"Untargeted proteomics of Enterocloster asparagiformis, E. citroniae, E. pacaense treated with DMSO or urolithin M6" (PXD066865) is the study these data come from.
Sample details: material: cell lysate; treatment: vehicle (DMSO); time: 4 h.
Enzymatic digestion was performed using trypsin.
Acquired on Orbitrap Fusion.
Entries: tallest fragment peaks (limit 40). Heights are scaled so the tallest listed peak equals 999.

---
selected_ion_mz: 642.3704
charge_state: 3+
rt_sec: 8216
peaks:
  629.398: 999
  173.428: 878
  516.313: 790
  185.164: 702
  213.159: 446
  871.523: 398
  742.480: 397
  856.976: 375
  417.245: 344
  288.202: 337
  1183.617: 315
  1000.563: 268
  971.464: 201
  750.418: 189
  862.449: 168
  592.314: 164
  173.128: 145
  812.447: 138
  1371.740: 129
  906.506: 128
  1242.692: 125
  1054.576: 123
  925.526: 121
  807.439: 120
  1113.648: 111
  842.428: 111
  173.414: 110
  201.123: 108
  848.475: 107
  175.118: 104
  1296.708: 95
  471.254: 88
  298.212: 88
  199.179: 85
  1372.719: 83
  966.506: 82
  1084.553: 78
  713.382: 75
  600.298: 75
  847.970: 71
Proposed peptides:
- IVVNKEELEELLVELR (confidence 0.99)
PTMs: none; Chemical formula: C86H149N21O28; Calculated monoisotopic mass: 1924.0881 Da; Order not fixed by the main ion series: none
Matched peaks:
mz,ion
175.118,y1
185.164,a2
213.159,b2
288.202,y2
417.245,y3
471.254,internal VNKE
516.313,y4
592.314,b10^2
629.398,y5
742.480,y6
750.418,y12^2
807.439,y13^2
812.447,b7
847.970,y14-H2O^2
848.475,y14-H2O^2 13C
856.976,y14^2
871.523,y7
906.506,y15^2
925.526,b8
1000.563,y8
1054.576,b9
1113.648,y9
1183.617,b10
1242.692,y10
1296.708,b11
1371.740,y11